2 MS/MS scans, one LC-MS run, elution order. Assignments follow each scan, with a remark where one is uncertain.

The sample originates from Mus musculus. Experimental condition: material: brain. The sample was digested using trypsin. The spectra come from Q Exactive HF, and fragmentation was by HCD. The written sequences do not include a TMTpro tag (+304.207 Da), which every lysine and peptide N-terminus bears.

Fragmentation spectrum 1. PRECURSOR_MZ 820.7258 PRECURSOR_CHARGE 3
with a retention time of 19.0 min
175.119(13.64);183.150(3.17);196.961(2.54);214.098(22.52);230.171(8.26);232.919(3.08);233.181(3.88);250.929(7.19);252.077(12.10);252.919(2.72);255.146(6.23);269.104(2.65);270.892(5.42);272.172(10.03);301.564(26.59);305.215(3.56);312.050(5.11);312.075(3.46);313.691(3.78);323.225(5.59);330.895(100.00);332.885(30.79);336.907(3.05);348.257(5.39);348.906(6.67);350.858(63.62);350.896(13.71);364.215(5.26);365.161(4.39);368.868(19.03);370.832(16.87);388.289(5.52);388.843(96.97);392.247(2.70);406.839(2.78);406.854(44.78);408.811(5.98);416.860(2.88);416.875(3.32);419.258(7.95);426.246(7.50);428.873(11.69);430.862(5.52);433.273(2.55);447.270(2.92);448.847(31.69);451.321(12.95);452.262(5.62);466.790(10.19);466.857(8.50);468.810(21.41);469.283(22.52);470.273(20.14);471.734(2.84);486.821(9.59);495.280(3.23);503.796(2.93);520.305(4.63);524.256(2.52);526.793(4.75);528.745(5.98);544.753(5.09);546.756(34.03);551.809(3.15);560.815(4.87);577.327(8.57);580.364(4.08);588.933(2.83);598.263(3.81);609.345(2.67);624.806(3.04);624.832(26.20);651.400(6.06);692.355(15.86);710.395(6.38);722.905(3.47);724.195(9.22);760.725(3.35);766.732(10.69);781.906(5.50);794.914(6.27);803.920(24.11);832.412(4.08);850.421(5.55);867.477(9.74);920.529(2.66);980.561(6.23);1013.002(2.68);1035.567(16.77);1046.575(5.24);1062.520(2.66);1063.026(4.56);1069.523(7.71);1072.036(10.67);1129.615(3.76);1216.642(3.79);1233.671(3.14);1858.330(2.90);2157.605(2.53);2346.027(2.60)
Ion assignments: y1 at 175.119; y2 at 272.172; y4 at 470.273; y5++ at 313.691; y6++ at 364.215; y8++ at 469.283; b1 at 419.258; b2 at 520.305; b3 at 577.327; b4 at 692.355; y2-NH3 at 255.146; y4-H2O at 452.262; y5-NH3 at 609.345; y6-NH3 at 710.395; y8-NH3 at 920.529; y9-H2O++ at 503.796; b6-H3PO4 at 832.412; cleaved tag at 305.215
Match: NTGN(+0.98)GT(+79.97)QSSM(+15.99)GSPLTRPTPR
Certainty: 90%
Monoisotopic mass: 2459.1437 Da

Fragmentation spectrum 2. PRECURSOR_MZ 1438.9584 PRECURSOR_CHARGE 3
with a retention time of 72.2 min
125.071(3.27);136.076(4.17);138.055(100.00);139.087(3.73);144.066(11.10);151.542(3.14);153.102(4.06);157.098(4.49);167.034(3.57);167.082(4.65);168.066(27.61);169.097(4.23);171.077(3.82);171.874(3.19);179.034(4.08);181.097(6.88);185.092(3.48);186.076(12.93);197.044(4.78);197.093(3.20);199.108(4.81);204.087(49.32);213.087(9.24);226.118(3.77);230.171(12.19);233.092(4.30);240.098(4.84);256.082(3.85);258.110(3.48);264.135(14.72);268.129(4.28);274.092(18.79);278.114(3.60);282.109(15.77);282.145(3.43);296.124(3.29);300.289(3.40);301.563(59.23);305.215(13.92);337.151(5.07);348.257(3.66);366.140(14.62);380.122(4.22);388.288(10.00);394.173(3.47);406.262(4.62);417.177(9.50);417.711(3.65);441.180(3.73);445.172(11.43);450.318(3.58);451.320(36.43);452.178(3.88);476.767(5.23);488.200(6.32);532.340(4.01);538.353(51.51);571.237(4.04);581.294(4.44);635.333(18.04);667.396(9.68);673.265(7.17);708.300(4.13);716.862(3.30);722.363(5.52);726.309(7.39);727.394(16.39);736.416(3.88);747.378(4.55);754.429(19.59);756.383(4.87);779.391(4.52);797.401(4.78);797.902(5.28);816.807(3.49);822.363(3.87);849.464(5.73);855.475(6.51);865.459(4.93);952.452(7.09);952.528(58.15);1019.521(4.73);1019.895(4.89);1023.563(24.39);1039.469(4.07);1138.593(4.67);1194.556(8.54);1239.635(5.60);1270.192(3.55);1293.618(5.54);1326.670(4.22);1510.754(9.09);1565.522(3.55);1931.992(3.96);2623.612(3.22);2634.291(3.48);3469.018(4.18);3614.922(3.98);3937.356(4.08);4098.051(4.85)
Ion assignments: y1 at 451.320; y2 at 538.353; y3 at 667.396; y4 at 754.429; y5 at 855.475; y6 at 952.528; y6++ at 476.767; y7 at 1023.563; y8 at 1138.593; y9 at 1239.635; y10 at 1326.670; y12 at 1510.754; b1 at 406.262; b3 at 635.333; b4 at 722.363; b6 at 952.452; b8 at 1194.556; b9 at 1293.618; y4-H2O at 736.416; y13-H3PO4++ at 797.401; int PTT(+79.97) at 380.122; int PMPD at 441.180; int PSSTD at 488.200; imm. Y at 136.076; cleaved tag at 305.215; y13-H3PO4++ 13C at 797.902
Match: TNDSTEQNVSDGT(+79.97)PMPDSYPTT(+79.97)PSSTDAPTSESK via the M+2 peak
Certainty: 40%
Alternative assignments: TNDSTEQNVS(+79.97)DGTPMPDSYPTT(+79.97)PSSTDAPTSESK via the M+2 peak - 20%; TNDSTEQNVSDGTPMPDS(+79.97)YPTT(+79.97)PSSTDAPTSESK via the M+2 peak - 10%; TNDSTEQNVSDGTPMPDSYPT(+79.97)T(+79.97)PSSTDAPTSESK via the M+2 peak - 5%; something else - 25%
Same sequence; the site is what is uncertain.